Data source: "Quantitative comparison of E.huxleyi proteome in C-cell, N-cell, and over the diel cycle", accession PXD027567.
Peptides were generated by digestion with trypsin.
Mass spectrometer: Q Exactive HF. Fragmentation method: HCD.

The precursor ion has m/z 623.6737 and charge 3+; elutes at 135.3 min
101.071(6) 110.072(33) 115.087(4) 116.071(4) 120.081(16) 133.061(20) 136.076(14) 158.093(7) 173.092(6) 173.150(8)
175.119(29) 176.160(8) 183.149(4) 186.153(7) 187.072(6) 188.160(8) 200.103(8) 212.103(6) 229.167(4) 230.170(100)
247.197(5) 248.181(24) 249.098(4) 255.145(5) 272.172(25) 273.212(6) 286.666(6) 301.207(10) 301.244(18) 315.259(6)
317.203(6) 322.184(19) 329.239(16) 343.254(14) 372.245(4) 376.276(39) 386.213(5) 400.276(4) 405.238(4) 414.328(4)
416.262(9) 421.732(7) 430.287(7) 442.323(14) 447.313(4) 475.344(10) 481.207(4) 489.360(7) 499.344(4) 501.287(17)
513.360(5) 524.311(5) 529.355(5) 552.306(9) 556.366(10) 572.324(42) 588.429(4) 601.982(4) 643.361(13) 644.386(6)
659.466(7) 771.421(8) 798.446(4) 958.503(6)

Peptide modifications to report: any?
Yes, this peptide carries a TMT 6/10/11-plex tag on the N-terminus.

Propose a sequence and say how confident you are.
[+229.1629]-AAEAAQAASAGLNLEPR
Confidence: confident
Close rivals: -

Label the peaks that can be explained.
175.119 (y1+) | 272.172 (y2+) | 798.446 (y7+) | 301.207 (b1+) | 372.245 (b2+) | 501.287 (b3+) | 572.324 (b4+) | 643.361 (b5+) | 771.421 (b6+) | 158.093 (y1-NH3+) | 255.145 (y2-NH3+) | 273.212 (a1+) | 101.071 (imm(Q)) | 230.170 (intact tag)

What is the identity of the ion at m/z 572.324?
mz=572.324; ion=b4+; description=the first 4 residues (AAEA), charge 1+